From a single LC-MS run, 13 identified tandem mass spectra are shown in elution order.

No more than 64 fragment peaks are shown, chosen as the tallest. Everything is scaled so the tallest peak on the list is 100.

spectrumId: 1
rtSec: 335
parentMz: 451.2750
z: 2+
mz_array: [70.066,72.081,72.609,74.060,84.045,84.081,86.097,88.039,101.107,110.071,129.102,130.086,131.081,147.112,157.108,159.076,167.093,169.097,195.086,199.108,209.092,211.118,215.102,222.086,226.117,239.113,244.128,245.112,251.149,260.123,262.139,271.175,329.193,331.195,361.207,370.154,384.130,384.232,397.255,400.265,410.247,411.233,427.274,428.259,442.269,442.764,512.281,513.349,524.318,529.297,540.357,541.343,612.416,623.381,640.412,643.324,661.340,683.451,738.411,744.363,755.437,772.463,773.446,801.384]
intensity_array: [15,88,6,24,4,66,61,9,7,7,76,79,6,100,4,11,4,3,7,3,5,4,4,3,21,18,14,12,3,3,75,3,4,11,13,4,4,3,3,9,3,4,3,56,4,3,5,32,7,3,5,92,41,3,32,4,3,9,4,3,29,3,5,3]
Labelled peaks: y1 = 147.112, y2 = 262.139, y3 = 361.207, b3 = 329.193, b4 = 428.259, b5 = 541.343, b5^2+ = 271.175, b6 = 640.412, b7 = 755.437, y1-18 = 129.102, y1-17 = 130.086, y2-18 = 244.128, y2-17 = 245.112, b2-17 = 211.118, b4-18 = 410.247, b4-17 = 411.233, b5-17 = 524.318, b6-17 = 623.381, b7-17 = 738.411, a4 = 400.265, a5 = 513.349, a6 = 612.416, precursor-18^2+ = 442.269, precursor-17^2+ = 442.764, internal VD = 215.102, immonium V = 72.081, immonium T = 74.060, immonium K-17 = 84.081, immonium L/I = 86.097, immonium D = 88.039, immonium K = 101.107
Best candidate: RATVIVDK - very high
Theoretical neutral mass: 900.5393 Da
Matched intensity: 83%
Likely interfering peptide: TGTMDHLK (2+, m/z 451.72): b2 = 159.076, b3 = 260.123, y3 = 397.255, y4 = 512.281, y5 = 643.324, y6 = 744.363, y7 = 801.384

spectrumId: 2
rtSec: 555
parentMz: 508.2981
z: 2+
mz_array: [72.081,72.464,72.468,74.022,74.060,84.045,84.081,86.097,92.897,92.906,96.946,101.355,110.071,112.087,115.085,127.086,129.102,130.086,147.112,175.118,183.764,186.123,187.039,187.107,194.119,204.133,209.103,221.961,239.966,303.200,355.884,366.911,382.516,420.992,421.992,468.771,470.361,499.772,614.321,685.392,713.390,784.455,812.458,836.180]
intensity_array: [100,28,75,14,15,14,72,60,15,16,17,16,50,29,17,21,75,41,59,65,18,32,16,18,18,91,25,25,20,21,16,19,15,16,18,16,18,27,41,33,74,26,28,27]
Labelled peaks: y1 = 147.112, y2 = 204.133, y3 = 303.200, b5 = 614.321, b6 = 713.390, b7 = 812.458, y1-18 = 129.102, y1-17 = 130.086, y2-18 = 186.123, y2-17 = 187.107, a6 = 685.392, immonium V = 72.081, immonium T = 74.060, immonium E-18 = 84.045, immonium K-17 = 84.081, immonium R-17 = 112.087
Best candidate: RQVETVVGK - very high
Theoretical neutral mass: 1014.5822 Da
Matched intensity: 51%

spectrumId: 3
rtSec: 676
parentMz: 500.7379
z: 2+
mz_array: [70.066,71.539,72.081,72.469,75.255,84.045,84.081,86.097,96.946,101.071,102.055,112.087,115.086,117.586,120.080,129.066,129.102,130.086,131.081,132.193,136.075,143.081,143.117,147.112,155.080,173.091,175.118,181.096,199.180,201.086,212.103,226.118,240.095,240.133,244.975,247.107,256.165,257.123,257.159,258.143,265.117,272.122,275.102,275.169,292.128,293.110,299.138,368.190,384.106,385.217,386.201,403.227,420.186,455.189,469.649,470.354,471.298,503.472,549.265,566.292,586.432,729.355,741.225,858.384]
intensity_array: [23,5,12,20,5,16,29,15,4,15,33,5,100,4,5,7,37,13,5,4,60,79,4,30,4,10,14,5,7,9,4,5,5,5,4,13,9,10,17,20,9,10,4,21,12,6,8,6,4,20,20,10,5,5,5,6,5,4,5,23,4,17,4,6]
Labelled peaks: y1 = 147.112, y2 = 275.169, y3 = 403.227, y4 = 566.292, y5 = 729.355, b2 = 143.081, b3 = 272.122, y1-18 = 129.102, y1-17 = 130.086, y2-18 = 257.159, y2-17 = 258.143, y3-18 = 385.217, y3-17 = 386.201, y4-17 = 549.265, a2 = 115.086, internal AE-28 = 173.091, internal AE = 201.086, internal QQ = 257.123, internal EY-28 = 265.117, internal EY-18 = 275.102, internal YQ = 292.128, internal EY = 293.110, internal YQQ = 420.186, internal YYQ = 455.189, immonium E-18 = 84.045, immonium K-17 = 84.081, immonium Q = 101.071, immonium E = 102.055, immonium Y = 136.075
Best candidate: AAEYYQQK - very high
Theoretical neutral mass: 999.4662 Da
Matched intensity: 73%

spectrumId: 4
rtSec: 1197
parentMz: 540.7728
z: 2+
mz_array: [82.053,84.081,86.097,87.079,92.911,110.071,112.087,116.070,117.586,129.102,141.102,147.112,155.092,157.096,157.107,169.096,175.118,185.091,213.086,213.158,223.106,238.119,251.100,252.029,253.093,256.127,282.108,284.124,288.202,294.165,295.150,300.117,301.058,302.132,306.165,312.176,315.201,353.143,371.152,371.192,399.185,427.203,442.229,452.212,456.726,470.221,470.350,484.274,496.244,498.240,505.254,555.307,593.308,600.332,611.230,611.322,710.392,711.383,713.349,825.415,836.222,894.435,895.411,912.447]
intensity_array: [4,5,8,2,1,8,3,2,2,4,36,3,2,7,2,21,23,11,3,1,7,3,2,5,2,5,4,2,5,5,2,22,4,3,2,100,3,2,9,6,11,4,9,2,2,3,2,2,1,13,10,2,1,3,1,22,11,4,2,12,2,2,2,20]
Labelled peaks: y1 = 175.118, y2 = 312.176, y3 = 427.203, y4 = 498.240, y5 = 611.322, y5^2+ = 306.165, y6 = 710.392, y7 = 825.415, y8 = 912.447, y8^2+ = 456.726, y9^2+ = 505.254, b2 = 169.096, b3 = 256.127, b4 = 371.152, b5 = 470.221, y1-18 = 157.107, y2-18 = 294.165, y2-17 = 295.150, y5-18 = 593.308, y8-18 = 894.435, y9-18^2+ = 496.244, b3-18 = 238.119, b4-18 = 353.143, b5-18 = 452.212, a2 = 141.102, a5 = 442.229, internal PS-28 = 157.096, internal PS = 185.091, internal VI = 213.158, internal DH = 253.093, internal PSD-18 = 282.108, internal SDV-18 = 284.124, internal PSD = 300.117, internal SDV = 302.132, internal PSDV = 399.185, immonium L/I = 86.097, immonium H = 110.071, immonium R-17 = 112.087
Best candidate: APSDVIADHR - very high
Theoretical neutral mass: 1079.5360 Da
Matched intensity: 84%

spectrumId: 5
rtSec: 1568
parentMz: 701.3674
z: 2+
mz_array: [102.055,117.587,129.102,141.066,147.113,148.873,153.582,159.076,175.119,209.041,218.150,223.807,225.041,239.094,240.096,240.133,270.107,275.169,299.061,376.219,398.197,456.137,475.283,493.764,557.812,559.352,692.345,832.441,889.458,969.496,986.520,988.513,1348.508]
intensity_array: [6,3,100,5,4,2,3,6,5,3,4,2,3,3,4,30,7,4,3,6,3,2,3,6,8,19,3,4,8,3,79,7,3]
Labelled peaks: y1 = 175.119, y5 = 559.352, y8 = 832.441, y9 = 889.458, y10 = 986.520, y10^2+ = 493.764, y11^2+ = 557.812, b2 = 159.076, y10-17 = 969.496, b2-18 = 141.066, b3-18 = 270.107, b4-18 = 398.197, immonium E = 102.055
Best candidate: ASEKPGGTDGLTLR - very high
Theoretical neutral mass: 1400.7260 Da
Matched intensity: 45%

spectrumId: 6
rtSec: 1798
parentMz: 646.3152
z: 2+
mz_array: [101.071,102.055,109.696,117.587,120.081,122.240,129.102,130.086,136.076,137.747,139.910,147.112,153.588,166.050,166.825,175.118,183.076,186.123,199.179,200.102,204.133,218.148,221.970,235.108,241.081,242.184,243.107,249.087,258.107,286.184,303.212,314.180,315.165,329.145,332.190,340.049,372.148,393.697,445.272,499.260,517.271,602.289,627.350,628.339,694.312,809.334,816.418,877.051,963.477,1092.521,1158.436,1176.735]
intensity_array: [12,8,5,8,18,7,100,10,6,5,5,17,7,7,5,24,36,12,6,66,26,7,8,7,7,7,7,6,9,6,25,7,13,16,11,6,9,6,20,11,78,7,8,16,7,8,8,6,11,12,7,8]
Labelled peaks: y1 = 147.112, y2 = 204.133, y3 = 332.190, y4 = 445.272, y7 = 816.418, y8 = 963.477, y9 = 1092.521, b2 = 200.102, b3 = 329.145, y1-18 = 129.102, y1-17 = 130.086, y2-18 = 186.123, y3-18 = 314.180, y3-17 = 315.165, y10-17^2+ = 602.289, b2-17 = 183.076, internal NQE = 372.148, immonium Q = 101.071, immonium E = 102.055, immonium F = 120.081
Best candidate: AQEFNQELQGK - very high
Theoretical neutral mass: 1290.6204 Da
Matched intensity: 56%

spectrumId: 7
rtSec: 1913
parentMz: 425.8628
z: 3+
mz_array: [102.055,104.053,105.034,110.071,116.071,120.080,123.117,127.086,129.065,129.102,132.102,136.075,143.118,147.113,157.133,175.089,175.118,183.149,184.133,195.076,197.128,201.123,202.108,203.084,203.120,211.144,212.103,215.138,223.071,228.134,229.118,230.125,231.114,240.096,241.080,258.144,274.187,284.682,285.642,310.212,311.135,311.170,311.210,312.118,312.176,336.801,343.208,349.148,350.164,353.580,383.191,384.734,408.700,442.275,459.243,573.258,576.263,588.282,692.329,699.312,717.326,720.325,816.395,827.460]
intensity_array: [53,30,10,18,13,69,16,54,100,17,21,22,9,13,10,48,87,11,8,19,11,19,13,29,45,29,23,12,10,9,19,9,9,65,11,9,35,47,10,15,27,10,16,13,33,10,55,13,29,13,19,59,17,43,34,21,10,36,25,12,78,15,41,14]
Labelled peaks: y1 = 175.118, y2 = 312.176, y3 = 459.243, y3^2+ = 230.125, y4 = 588.282, y5 = 717.326, y6 = 816.395, y6^2+ = 408.700, y4-18^2+ = 285.642, y5-18 = 699.312, y5-18^2+ = 350.164, b2-18 = 240.096, b2-17 = 241.080, b3-18 = 311.135, b3-17 = 312.118, a1 = 102.055, immonium M = 104.053, immonium H = 110.071, immonium F = 120.080
Best candidate: EQAMVEEFHR - very high
Theoretical neutral mass: 1274.5714 Da
Matched intensity: 40%

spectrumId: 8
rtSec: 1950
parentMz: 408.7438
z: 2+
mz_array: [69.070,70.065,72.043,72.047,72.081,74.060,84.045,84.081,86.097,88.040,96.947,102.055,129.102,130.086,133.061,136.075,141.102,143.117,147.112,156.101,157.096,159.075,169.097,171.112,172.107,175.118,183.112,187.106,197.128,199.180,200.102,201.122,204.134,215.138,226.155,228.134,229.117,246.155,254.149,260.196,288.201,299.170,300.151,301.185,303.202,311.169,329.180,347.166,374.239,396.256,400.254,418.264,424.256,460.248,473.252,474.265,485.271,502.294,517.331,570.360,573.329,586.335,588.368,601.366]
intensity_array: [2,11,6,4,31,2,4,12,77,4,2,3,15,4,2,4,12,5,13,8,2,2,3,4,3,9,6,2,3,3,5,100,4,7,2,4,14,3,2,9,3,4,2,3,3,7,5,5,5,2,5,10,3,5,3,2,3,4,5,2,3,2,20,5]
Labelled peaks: y1 = 147.112, y2 = 260.196, y4 = 418.264, y5 = 517.331, y6 = 588.368, b2 = 229.117, b3 = 300.151, y1-18 = 129.102, y1-17 = 130.086, y4-18 = 400.254, y6-18 = 570.360, a1 = 88.040, a2 = 201.122, internal AV-28 = 143.117, internal VG = 157.096, internal GT = 159.075, internal AV = 171.112, internal TL-18 = 197.128, internal TL = 215.138, internal AVG = 228.134, internal AVGT = 329.180, immonium V = 72.081, immonium T = 74.060, immonium K-17 = 84.081, immonium L/I = 86.097
Best candidate: DIAVGTLK - very high
Theoretical neutral mass: 815.4753 Da
Matched intensity: 69%

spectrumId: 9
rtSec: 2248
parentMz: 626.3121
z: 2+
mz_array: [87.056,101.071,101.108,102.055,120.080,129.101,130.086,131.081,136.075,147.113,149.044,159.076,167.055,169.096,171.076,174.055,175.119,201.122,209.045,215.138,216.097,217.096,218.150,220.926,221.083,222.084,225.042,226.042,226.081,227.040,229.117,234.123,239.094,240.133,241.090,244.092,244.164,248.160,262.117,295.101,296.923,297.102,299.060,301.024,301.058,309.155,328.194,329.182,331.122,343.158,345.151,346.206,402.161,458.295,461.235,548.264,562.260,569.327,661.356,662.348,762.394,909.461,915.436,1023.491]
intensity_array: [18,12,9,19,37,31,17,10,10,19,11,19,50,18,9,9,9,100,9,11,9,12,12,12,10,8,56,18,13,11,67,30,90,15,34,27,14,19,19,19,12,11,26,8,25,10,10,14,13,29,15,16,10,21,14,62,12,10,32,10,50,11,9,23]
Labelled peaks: y1 = 147.113, y2 = 218.150, y3 = 346.206, y4 = 461.235, y5 = 548.264, y6 = 661.356, y7 = 762.394, y8 = 909.461, y9 = 1023.491, b2 = 229.117, b3 = 343.158, y1-18 = 129.101, y1-17 = 130.086, y3-18 = 328.194, y3-17 = 329.182, a2 = 201.122, internal SDQ = 331.122, internal SDQA = 402.161, immonium N = 87.056, immonium Q = 101.071, immonium K = 101.108, immonium E = 102.055, immonium F = 120.080
Best candidate: VENFTLSDQAK - very high
Theoretical neutral mass: 1250.6143 Da
Matched intensity: 46%

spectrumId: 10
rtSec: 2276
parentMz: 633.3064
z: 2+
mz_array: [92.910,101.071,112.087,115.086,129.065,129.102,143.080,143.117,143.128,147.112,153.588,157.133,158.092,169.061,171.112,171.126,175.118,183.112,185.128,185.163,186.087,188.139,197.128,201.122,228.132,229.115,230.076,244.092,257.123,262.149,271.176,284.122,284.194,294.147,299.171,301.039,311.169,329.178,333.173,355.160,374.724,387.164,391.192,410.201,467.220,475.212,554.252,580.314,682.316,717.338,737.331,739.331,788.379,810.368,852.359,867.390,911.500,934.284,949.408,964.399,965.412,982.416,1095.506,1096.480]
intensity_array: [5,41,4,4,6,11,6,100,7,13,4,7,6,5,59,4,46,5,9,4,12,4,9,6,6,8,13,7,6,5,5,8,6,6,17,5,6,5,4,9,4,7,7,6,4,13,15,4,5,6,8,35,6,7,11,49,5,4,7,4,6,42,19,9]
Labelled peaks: y1 = 175.118, y3 = 391.192, y4 = 554.252, y5 = 682.316, y6 = 739.331, y7 = 810.368, y8 = 867.390, y9 = 982.416, y10 = 1095.506, b2 = 171.112, b3 = 284.194, y1-17 = 158.092, y9-18 = 964.399, a2 = 143.117, internal GA = 129.065, internal GQ = 186.087, internal LD-28 = 201.122, internal LD = 229.115, internal DGA = 244.092, internal AGQ = 257.123, immonium Q = 101.071, immonium R-17 = 112.087
Best candidate: AVLDGAGQYTDR - very high
Theoretical neutral mass: 1264.6048 Da
Matched intensity: 63%

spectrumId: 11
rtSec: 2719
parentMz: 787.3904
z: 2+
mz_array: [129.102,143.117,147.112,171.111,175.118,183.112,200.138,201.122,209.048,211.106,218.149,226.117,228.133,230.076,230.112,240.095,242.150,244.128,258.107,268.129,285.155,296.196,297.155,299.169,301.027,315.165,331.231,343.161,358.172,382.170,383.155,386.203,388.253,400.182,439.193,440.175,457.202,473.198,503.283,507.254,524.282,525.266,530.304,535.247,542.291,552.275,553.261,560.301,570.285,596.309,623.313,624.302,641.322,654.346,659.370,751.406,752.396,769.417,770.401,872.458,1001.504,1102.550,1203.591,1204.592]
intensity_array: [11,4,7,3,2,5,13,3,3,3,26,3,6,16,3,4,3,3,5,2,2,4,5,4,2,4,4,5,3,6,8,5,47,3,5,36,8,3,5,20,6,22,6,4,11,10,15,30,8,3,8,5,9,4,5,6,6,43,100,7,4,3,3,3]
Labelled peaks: y1 = 175.118, y5 = 530.304, y9 = 872.458, y10 = 1001.504, y11 = 1102.550, y12 = 1203.591, b2 = 258.107, b2-18 = 240.095, a2 = 230.112, y12 13C = 1204.592
Best candidate: QELTTEGGLDVAGQR - high
Theoretical neutral mass: 1572.7744 Da
Matched intensity: 7%

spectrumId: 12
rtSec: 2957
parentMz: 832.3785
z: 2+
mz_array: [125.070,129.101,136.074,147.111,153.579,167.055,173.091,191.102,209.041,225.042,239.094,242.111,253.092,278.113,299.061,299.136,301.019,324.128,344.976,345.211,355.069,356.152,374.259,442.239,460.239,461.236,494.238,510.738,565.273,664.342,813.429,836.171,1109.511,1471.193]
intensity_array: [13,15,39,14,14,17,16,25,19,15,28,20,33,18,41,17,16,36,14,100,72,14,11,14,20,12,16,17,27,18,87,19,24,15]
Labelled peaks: y2 = 191.102, b2 = 253.092, b3 = 324.128, b5 = 494.238, b6 = 565.273, b7 = 664.342, b12 = 1109.511, y2-18 = 173.091, b11-18^2+ = 510.738, internal YGG = 278.113, immonium Y = 136.074
Best candidate: DHALGAVTDSAAYGGSTA - high
Theoretical neutral mass: 1662.7485 Da
Matched intensity: 31%

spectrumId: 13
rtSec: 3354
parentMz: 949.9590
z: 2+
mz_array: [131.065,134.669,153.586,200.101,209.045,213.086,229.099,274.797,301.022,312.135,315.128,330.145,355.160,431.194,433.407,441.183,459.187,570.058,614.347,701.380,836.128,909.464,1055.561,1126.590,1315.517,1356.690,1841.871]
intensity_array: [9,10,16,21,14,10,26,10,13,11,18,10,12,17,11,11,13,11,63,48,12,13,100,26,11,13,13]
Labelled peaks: y5 = 614.347, y6 = 701.380, y10 = 1055.561, y11 = 1126.590, y13 = 1356.690, b2 = 200.101, b3 = 315.128, internal DP = 213.086, internal PM = 229.099, internal PMT-18 = 312.135, internal PMT = 330.145, internal PEQ = 355.160, internal PMTE = 459.187
Best candidate: AQDPMTEAPSAVSPEQLK - high
Theoretical neutral mass: 1897.9091 Da
Matched intensity: 69%

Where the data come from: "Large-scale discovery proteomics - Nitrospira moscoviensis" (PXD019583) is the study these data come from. This one is from Nitrospira moscoviensis. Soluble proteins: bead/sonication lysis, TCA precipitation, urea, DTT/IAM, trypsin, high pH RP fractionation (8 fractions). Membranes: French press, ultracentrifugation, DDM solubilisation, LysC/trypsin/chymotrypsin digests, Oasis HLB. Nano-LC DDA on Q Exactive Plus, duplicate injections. Sample conditions: run type: fraction series; strain: M-1; genome: NZ_CP011801.1; material: cells; medium: NOB mineral salts medium with nitrite; setting: membrane bioreactor, steady state; extract: soluble protein fraction, high pH reversed-phase fractionated; fraction: high pH fraction 2. Proteins were cut into peptides with trypsin.